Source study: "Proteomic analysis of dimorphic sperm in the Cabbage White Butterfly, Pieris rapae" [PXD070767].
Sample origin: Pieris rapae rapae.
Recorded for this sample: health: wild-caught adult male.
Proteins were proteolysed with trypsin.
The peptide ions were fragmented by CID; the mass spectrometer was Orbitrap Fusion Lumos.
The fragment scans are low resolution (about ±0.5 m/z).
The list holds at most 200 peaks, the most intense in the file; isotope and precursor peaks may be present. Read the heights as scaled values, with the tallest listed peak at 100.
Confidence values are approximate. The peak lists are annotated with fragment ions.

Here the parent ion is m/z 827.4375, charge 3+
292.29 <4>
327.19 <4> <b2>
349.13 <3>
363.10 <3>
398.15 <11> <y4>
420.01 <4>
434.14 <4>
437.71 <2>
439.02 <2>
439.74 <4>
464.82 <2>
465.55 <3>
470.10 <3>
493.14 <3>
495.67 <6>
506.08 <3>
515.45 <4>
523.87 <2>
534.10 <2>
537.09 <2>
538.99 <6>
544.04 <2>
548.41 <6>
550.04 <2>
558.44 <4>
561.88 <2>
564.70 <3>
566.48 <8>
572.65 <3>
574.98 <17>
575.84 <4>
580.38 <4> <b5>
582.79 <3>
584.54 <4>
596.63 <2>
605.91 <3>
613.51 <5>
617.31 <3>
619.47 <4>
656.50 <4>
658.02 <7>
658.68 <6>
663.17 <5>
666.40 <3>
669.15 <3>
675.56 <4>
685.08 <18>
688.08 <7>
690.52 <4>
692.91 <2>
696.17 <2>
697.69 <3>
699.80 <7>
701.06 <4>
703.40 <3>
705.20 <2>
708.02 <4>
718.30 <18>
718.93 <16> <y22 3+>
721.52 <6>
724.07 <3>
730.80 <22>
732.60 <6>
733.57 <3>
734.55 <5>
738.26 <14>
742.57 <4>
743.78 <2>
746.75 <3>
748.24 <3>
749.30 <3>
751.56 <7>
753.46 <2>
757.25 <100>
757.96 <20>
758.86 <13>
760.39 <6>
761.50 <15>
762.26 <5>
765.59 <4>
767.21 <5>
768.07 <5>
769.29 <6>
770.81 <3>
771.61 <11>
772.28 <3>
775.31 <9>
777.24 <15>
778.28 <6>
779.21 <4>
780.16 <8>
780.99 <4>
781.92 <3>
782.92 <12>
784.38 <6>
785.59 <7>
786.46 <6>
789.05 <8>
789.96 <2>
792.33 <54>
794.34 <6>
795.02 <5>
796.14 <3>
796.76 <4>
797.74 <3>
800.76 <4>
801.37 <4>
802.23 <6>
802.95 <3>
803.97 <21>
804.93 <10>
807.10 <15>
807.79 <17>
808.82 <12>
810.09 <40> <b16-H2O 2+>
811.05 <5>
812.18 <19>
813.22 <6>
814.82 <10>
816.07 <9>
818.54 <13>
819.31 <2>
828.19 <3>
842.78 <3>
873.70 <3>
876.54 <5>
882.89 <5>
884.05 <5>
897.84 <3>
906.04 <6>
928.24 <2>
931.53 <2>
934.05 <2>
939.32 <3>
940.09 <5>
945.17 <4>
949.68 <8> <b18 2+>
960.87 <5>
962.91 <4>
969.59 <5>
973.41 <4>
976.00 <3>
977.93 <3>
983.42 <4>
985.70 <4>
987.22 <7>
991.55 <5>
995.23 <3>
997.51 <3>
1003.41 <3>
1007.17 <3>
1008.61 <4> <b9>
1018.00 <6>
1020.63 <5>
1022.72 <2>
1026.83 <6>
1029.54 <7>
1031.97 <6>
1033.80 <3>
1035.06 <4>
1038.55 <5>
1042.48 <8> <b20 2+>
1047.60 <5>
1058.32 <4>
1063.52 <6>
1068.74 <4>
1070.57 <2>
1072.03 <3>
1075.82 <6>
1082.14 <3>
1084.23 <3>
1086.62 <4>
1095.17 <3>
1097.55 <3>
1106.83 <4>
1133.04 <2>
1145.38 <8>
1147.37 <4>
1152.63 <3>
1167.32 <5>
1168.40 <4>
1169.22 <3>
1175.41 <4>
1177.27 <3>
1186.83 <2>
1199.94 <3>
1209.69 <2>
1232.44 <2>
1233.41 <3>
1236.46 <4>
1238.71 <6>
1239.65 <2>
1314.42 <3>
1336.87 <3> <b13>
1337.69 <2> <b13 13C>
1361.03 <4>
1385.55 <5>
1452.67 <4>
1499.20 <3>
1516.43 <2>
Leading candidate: (+57.02)-LRPGVTLTLSAAVDGQNFNAGGHK (confidence 0.35)